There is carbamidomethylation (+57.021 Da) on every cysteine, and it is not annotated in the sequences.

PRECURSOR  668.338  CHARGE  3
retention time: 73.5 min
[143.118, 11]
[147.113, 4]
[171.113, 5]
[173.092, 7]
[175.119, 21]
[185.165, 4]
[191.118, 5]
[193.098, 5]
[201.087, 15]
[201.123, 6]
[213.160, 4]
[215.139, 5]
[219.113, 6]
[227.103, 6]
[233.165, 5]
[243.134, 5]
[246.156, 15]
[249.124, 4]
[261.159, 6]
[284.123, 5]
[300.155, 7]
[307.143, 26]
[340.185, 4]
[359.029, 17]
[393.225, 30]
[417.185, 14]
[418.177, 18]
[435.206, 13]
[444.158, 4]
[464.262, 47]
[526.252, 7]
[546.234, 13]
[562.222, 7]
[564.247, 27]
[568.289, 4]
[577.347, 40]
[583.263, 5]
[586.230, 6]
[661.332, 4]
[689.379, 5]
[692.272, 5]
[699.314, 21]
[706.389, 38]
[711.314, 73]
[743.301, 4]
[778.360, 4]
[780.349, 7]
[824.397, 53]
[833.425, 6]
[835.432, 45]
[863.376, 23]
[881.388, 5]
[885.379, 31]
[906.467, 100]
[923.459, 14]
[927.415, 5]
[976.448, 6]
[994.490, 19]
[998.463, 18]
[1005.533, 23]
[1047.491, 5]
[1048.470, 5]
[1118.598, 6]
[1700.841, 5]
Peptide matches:
  AACGPELADLVAEELAFAR 0.99
Mods: only the fixed ones; Calculated monoisotopic mass: 2001.9830 Da; Bond coverage: 12 of 18; Organism: Homo sapiens
Identified fragments:
175.119,y1
246.156,y2
393.225,y3
464.262,y4
577.347,y5
706.389,y6
835.432,y7
906.467,y8
1005.533,y9
586.230,b6
699.314,b7
885.379,b9
998.463,b10
143.118,internal VA-CO
171.113,internal VA
173.092,internal AE-CO
185.165,internal LV-CO
191.118,internal AF-CO
201.087,internal AE
213.160,internal LV
215.139,internal EL-CO
219.113,internal AF
227.103,internal PE
243.134,internal EL
284.123,internal GPE
300.155,internal LAD
340.185,internal PEL
444.158,internal CGPE
526.252,internal PELAD

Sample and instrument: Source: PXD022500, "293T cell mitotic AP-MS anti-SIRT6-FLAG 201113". The material is from Homo sapiens. Sample details: strain: HEK293T; material: cells; treatment: paclitaxel (mitotic arrest); time: mitosis; medium: DMEM with 10% fetal bovine serum; extract: anti-FLAG immunoprecipitation, in-gel digest. Cleaved with trypsin. The instrument was Q Exactive HF, and the fragmentation method was HCD.